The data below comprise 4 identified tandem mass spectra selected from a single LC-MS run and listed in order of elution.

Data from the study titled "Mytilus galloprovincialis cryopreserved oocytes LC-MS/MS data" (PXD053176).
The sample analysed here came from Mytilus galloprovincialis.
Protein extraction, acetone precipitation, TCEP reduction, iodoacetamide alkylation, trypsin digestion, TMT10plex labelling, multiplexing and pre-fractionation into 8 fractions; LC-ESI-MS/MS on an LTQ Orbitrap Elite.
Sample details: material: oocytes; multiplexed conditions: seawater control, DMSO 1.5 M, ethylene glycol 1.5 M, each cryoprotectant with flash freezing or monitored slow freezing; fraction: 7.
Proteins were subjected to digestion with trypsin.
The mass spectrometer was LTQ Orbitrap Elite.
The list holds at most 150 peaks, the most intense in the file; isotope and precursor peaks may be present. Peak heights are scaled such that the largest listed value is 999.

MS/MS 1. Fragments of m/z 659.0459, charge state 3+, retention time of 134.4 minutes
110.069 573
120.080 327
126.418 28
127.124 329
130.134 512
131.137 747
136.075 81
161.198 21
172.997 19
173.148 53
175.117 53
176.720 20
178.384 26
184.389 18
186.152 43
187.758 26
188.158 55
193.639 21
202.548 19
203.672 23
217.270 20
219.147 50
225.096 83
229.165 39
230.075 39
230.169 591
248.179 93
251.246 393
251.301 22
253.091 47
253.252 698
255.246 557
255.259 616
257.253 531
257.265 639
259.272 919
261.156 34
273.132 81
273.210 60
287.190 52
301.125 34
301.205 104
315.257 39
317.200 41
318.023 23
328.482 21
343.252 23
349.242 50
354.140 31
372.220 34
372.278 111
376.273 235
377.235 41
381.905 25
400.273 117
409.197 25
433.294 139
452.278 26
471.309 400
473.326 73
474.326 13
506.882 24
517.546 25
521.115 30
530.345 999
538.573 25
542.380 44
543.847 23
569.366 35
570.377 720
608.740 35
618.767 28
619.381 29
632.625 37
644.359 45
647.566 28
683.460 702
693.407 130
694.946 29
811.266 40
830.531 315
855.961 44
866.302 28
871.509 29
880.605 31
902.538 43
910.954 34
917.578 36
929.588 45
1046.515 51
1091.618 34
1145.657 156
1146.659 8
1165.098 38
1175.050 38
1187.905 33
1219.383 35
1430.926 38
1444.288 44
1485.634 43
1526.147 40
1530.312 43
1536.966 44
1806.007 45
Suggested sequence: [TMT6plex]-AVAVLFVTDHYPGK[TMT6plex]
Probability correct: 99%
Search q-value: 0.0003
Species: Mytilus galloprovincialis
Precursor neutral mass: 1974.116 Da
Stretches of unproven order: T8-H10
Marked peaks: 376.273 y1, 433.294 y2, 530.345 y3, 693.407 y4, 301.205 b1, 400.273 b2, 471.309 b3, 570.377 b4, 683.460 b5, 830.531 b6, 929.588 b7, 273.210 a1, 372.278 a2, 542.380 a4, 225.096 DH-28 internal, 253.091 DH internal, 261.156 LF internal, 273.132 HY-28 internal, 301.125 HY internal, 354.140 TDH internal, 110.069 imm H, 120.080 imm F, 136.075 imm Y, 230.169 intact tag, 127.124 tag reporter, 130.134 tag reporter, 131.137 tag reporter

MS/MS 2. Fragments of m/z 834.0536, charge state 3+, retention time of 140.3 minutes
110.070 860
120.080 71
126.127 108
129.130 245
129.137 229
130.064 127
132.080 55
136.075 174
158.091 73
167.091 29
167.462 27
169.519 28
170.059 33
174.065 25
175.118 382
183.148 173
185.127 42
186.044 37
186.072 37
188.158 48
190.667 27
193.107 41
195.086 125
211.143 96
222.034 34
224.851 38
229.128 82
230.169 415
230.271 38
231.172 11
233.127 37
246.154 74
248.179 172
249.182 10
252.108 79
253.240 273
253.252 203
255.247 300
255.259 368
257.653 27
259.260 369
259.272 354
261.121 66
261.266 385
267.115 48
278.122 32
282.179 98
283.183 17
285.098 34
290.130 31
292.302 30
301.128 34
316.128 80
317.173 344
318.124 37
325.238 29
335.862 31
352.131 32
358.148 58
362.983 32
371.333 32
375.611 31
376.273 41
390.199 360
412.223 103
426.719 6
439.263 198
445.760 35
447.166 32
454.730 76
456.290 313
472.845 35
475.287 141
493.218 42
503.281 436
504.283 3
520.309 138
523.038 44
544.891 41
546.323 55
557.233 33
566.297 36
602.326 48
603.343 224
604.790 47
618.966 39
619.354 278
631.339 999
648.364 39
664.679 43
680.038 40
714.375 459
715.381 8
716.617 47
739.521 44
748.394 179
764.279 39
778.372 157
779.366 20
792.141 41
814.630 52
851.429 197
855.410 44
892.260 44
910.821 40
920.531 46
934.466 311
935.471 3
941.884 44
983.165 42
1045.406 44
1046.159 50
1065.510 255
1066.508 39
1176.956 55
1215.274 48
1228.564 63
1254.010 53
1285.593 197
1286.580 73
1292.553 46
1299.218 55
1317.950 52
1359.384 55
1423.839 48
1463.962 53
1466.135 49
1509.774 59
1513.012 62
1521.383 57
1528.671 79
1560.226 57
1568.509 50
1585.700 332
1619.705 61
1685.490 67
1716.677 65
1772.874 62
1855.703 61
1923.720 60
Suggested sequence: [TMT6plex]-C[Carbamidomethyl]LQM[Oxidation]HGGWGYMWEYPIAR
Probability correct: 99%
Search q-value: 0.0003
Species: Mytilus galloprovincialis
Precursor neutral mass: 2499.139 Da
Stretches of unproven order: G6-W8, P15-I16
Marked peaks: 175.118 y1, 246.154 y2, 456.290 y4, 619.354 y5, 748.394 y6, 934.466 y7, 1065.510 y8, 1228.564 y9, 1285.593 y10, 1585.700 y13, 390.199 b1, 503.281 b2, 631.339 b3, 778.372 b4, 158.091 y1-17, 229.128 y2-17, 439.263 y4-17, 602.326 y5-17, 714.375 b4-64, 851.429 b5-64, 475.287 a2, 603.343 a3, 167.091 HG-28 internal, 183.148 PI-28 internal, 185.127 IA internal, 195.086 HG internal, 211.143 PI internal, 233.127 YP-28 internal, 252.108 HGG internal, 261.121 YP internal, 282.179 PIA internal, 285.098 M[Oxidation]H internal, 290.130 MW-28 internal, 301.128 GGW internal, 316.128 WE internal, 318.124 MW internal, 352.131 GYM internal, 358.148 GGWG internal, 447.166 MWE internal, 110.070 imm H, 136.075 imm Y, 230.169 intact tag, 126.127 tag reporter, 129.130 tag reporter, 129.137 tag reporter, 231.172 intact tag isotope, 283.183 PIA internal isotope, 504.283 b2 isotope, 715.381 b4-64 isotope, 935.471 y7 isotope, 1066.508 y8 isotope

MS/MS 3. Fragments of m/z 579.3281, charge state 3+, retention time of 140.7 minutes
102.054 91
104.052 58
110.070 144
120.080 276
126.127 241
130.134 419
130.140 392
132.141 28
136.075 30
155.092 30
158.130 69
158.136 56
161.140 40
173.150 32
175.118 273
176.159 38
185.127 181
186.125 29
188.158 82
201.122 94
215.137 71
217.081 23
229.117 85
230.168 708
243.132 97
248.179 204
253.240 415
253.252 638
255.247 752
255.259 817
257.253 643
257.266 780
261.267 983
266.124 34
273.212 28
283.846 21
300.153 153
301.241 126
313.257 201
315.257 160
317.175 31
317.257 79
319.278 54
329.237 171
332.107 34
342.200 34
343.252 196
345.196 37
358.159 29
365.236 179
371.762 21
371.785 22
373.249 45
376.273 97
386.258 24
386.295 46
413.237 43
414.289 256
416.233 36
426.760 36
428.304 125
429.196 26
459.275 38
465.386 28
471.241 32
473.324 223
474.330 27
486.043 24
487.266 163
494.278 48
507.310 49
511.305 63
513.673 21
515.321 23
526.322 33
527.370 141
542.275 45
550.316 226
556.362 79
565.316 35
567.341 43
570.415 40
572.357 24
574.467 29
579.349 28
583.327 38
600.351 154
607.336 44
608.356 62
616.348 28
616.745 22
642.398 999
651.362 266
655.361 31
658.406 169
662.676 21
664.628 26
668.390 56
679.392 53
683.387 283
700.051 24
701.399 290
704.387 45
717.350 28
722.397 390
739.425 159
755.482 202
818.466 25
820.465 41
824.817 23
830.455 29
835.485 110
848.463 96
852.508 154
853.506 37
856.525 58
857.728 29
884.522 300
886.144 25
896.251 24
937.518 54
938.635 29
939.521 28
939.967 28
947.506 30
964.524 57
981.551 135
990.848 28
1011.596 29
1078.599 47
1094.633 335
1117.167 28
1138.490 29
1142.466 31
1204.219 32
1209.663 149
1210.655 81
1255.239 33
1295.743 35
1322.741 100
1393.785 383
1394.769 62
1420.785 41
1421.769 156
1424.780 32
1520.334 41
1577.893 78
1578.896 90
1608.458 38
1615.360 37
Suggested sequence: [TMT6plex]-DAALTFMVGGAPK[TMT6plex]
Probability correct: 90%
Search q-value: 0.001
Species: Mytilus galloprovincialis
Precursor neutral mass: 1734.962 Da
Stretches of unproven order: M7-V8, G9-A11
Marked peaks: 376.273 y1, 473.324 y2, 658.406 y5, 345.196 b1, 416.233 b2, 487.266 b3, 600.351 b4, 701.399 b5, 848.463 b6, 616.348 y10-18^2, 683.387 b5-18, 830.455 b6-18, 459.275 a3, 572.357 a4, 820.465 a6, 104.052 imm M, 120.080 imm F, 230.168 intact tag, 126.127 tag reporter, 130.134 tag reporter, 130.140 tag reporter, 474.330 y2 isotope

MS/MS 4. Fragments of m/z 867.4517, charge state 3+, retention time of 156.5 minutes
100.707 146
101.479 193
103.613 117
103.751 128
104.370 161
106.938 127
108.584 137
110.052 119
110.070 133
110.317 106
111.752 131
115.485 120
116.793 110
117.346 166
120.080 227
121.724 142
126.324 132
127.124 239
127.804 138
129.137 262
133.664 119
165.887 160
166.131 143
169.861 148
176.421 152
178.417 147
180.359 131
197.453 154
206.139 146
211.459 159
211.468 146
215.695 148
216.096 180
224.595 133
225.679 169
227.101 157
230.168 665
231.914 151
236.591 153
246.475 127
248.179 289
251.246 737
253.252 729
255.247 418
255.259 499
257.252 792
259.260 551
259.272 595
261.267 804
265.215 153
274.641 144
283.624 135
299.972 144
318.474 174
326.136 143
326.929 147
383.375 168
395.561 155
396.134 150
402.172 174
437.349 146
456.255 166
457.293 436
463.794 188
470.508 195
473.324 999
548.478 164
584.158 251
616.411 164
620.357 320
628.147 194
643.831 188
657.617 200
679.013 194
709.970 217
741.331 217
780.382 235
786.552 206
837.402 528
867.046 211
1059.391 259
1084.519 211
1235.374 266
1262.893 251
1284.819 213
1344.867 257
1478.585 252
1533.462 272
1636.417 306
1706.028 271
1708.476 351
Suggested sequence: [TMT6plex]-QVYC[Carbamidomethyl]GPESQFFLTNLNPK[TMT6plex]
Probability correct: 90%
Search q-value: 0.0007
Species: Mytilus galloprovincialis
Precursor neutral mass: 2599.333 Da
Stretches of unproven order: Q1-V2, P6-N16, P17-K18
Marked peaks: 473.324 y2, 457.293 b2, 620.357 b3, 780.382 b4, 837.402 b5, 120.080 imm F, 230.168 intact tag, 127.124 tag reporter, 129.137 tag reporter